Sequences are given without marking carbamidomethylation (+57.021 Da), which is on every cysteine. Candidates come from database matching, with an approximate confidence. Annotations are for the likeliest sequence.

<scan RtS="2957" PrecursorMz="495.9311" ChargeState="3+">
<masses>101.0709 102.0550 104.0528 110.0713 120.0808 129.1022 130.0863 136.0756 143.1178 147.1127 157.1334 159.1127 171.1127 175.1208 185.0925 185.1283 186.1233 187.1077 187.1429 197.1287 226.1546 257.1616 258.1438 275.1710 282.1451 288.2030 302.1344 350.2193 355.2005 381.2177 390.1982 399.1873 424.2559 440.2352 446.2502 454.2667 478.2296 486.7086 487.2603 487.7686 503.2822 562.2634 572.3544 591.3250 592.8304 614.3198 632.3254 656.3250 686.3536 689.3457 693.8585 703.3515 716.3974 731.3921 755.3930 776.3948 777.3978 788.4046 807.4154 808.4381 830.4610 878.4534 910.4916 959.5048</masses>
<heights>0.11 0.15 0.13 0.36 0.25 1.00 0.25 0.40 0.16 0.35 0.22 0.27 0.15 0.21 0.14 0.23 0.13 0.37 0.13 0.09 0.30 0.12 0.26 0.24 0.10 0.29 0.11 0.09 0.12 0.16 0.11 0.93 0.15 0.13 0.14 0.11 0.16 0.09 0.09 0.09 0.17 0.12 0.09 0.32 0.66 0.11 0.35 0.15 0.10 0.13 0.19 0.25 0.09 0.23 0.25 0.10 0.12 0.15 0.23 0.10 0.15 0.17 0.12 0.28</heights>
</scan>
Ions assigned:
y1 147.11
y2 275.17
y3 390.20
y4 503.28
y5 632.33
y6 731.39
y7 830.46
y8 959.50
y10++ 592.83
y12++ 693.86
b2 187.11
b3 302.13
b4 399.19
b6 656.33
b7 755.39
y1-H2O 129.10
y1-NH3 130.09
y2-H2O 257.16
y2-NH3 258.14
y5-H2O 614.32
a2 159.11
PK internal 226.15
PKE internal 355.20
PKEV internal 454.27
immonium Q 101.07
immonium E 102.06
Peptide candidates:
1) VSDPKEVVELDQK (prob. 99%)
Modifications: none
Chemical formula: C64H108N16O24
Calculated mass: 1484.7722 Da
Mass error: -0.5 ppm
Share of listed intensity explained: 54%
Backbone bonds with an ion: 12 of 12
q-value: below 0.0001
Measured neutral mass: 1484.771 Da

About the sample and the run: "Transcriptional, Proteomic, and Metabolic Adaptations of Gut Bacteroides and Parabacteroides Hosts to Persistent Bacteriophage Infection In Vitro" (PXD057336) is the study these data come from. Protease used: trypsin. The instrument was Orbitrap Exploris 480, and the fragmentation method was HCD.